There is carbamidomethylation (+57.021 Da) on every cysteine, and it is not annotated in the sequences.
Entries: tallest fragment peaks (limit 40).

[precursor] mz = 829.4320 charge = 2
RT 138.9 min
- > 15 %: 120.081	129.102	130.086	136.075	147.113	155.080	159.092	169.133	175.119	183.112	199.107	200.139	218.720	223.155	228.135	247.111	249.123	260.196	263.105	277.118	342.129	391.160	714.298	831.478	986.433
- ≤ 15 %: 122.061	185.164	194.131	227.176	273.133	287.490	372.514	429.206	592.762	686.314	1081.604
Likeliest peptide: FENWHIVEETLLK (0.99)
Modifications: none
Chemical formula: C78H116N18O22
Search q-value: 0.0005
From protein: NADPH-dependent 7-cyano-7-deazaguanine reductase (queF, B4F2E4)
Residues: 105-117
Order not shown by the fragments: F1-E2, V7-E9, T10-L11
Marked peaks:
immonium F: 120.081
y1: 147.113
y1-H2O: 129.102
y1-NH3: 130.086
b2: 277.118
y2: 260.196
immonium W: 159.092
b5: 714.298
b3: 391.160
a2: 249.123
y7: 831.478
y9: 1081.604
b9 2+: 592.762
internal LL: 227.176

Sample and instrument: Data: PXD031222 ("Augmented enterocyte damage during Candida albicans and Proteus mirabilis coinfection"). Organisms in this study: Candida albicans and Proteus mirabilis HI4320. Conditions of this sample: strain: HI4320; medium: KBM cell culture medium; treatment: none (unconditioned medium); time: 5 h. Proteolysis was carried out with trypsin. Mass spectrometer: Q Exactive HF.